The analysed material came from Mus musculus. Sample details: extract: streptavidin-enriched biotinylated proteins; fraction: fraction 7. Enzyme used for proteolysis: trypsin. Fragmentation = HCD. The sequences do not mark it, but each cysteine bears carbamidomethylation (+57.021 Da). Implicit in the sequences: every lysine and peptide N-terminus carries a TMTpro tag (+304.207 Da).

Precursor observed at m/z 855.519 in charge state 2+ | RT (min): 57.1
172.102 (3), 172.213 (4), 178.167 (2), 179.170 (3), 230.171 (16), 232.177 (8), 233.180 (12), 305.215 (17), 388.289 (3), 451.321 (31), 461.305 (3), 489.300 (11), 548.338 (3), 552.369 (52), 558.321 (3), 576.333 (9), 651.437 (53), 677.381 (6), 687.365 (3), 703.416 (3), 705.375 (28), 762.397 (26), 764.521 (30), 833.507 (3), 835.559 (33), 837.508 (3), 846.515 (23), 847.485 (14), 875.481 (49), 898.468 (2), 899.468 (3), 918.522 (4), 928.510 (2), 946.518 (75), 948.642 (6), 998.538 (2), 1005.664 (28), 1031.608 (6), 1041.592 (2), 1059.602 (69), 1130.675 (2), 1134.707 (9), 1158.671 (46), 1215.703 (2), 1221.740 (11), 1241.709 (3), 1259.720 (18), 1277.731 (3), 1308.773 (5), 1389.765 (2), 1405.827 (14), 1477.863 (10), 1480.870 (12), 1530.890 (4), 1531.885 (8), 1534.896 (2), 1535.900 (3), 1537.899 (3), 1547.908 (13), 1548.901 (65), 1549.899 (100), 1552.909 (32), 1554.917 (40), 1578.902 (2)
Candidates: {"PSSEGLAIVTK": 0.99}
Modifications: only the fixed ones
Matched intensity: 64%
Cleavages seen: 10 of 10
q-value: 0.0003
Precursor neutral mass: 1709.023 Da
Residues whose order the peaks leave open: none
Explained peaks: whole tag 305.22, y1 451.32, a2 461.31, b2 489.30, a3 548.34, y2 552.37, b3-H2O 558.32, b3 576.33, y3 651.44, a4 677.38, b4-H2O 687.37, b4 705.38, b5 762.40, y4 764.52, y5 835.56, p-H2O++ 846.52, a6 847.49, b6 875.48, a7 918.52, b7-H2O 928.51, b7 946.52, y6 948.64, y7 1005.66, a8 1031.61, b8-H2O 1041.59, b8 1059.60, a9 1130.68, y8 1134.71, b9 1158.67, y9 1221.74, b10-H2O 1241.71, b10 1259.72, y10 1308.77